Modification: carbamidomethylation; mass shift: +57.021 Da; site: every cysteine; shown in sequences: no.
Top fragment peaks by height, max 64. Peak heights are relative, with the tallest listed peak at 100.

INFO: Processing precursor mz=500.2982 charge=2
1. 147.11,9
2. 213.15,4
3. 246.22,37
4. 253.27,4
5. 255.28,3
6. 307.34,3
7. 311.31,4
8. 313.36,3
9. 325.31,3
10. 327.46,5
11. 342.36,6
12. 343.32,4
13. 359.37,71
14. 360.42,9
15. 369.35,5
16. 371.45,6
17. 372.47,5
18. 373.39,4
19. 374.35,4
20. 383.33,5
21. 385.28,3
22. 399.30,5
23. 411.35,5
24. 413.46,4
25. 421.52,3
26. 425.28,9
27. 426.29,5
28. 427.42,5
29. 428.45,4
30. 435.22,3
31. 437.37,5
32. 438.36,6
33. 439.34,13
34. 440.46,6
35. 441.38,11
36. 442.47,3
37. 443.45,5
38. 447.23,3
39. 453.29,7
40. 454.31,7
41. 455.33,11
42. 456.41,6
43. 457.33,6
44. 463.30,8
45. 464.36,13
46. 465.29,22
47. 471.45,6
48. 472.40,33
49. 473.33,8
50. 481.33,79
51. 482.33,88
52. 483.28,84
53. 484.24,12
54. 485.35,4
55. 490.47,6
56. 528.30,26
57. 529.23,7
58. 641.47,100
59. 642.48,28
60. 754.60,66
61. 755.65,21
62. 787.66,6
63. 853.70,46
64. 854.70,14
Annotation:
y1 147.11
y2 246.22
y3 359.37
y4 472.40
y6 787.66
b2 213.15
b4 528.30
b5 641.47
b6 754.60
b7 853.70
y4-17 455.33
y3 13C 360.42
y4 13C 473.33
b4 13C 529.23
b5 13C 642.48
b6 13C 755.65
b7 13C 854.70
Likeliest peptide: LVEWIIVQ
Conf.: confident
Modifications: none
Molecular formula: C49H78N10O12
Monoisotopic mass: 998.5801 Da
Share of listed intensity explained: 49%
Backbone bonds with an ion: 5 of 7
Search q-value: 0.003
Species: Homo sapiens
Order not fixed by the main ion series: L1-V2, E3-W4

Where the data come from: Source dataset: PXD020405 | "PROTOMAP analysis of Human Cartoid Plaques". Species sampled: Homo sapiens. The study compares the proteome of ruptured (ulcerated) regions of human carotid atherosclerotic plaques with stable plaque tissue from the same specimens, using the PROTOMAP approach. Recorded for this sample: material: carotid atherosclerotic plaque tissue; clinical group: carotid atherosclerosis; method: SDS-PAGE in-gel tryptic digest, label-free LC-MS/MS; fraction: gel band 20. The proteins had been digested by trypsin. Fragmented by CID. Fragment masses are of low resolution, good to about 0.5 m/z.